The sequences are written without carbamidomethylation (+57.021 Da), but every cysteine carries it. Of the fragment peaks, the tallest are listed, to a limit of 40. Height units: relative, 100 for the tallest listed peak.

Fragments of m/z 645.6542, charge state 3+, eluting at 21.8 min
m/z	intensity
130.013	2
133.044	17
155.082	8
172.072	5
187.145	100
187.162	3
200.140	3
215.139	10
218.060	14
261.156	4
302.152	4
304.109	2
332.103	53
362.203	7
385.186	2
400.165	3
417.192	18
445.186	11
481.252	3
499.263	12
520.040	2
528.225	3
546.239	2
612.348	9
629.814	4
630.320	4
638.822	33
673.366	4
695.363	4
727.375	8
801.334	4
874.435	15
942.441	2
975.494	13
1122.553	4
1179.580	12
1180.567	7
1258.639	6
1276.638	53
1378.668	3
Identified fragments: no assignments
Hits: none found
Precursor neutral mass: 1933.941 Da

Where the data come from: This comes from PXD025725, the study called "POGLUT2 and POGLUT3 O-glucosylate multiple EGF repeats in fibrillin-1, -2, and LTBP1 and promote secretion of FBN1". Organism(s): Homo sapiens. Sample details: strain: HEK293T; material: recombinant protein purified from conditioned medium; genotype: wild type; protein: FBN2 C-terminal fragment. enzyme=trypsin. The peptide ions were fragmented by HCD; the mass spectrometer was Q Exactive.